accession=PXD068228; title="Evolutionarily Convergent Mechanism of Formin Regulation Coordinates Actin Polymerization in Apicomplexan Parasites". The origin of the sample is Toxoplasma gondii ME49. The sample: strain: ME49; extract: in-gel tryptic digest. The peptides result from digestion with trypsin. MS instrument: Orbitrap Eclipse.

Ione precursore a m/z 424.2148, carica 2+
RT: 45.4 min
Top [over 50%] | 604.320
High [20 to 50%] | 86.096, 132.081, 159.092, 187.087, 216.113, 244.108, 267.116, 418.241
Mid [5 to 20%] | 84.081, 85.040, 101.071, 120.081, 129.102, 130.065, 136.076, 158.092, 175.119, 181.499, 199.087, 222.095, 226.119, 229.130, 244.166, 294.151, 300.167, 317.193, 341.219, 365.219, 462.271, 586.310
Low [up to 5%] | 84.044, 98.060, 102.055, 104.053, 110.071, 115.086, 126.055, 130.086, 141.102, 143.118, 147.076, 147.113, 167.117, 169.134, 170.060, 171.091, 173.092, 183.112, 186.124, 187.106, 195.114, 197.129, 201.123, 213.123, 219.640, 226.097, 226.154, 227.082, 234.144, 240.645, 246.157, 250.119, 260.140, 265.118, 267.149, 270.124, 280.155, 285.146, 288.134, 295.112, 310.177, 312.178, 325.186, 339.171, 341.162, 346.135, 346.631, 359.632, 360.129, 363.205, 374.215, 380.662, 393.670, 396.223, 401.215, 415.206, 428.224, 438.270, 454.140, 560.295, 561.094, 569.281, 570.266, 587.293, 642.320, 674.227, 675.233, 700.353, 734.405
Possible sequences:
* GWWTAAR - 0.99
Mods: none
Calculated mass: 846.4137 Da
Cleavages seen: 5 of 6
Precursor neutral mass: 846.415 Da
Residues whose order the peaks leave open: G1-W2
Peak identities: y1-NH3 at 158.092 | imm. W at 159.092 | TA internal at 173.092 | y1 at 175.119 | a2 at 216.113 | b2-H2O at 226.097 | y2-NH3 at 229.130 | b2 at 244.108 | y2 at 246.157 | WT-CO internal at 260.140 | WT-H2O internal at 270.124 | WT internal at 288.134 | y5-NH3++ at 294.151 | y3-NH3 at 300.167 | y3 at 317.193 | y4-NH3 at 401.215 | p-H2O++ at 415.206 | y4 at 418.241 | y5-H2O at 586.310 | y5-NH3 at 587.293 | y5 at 604.320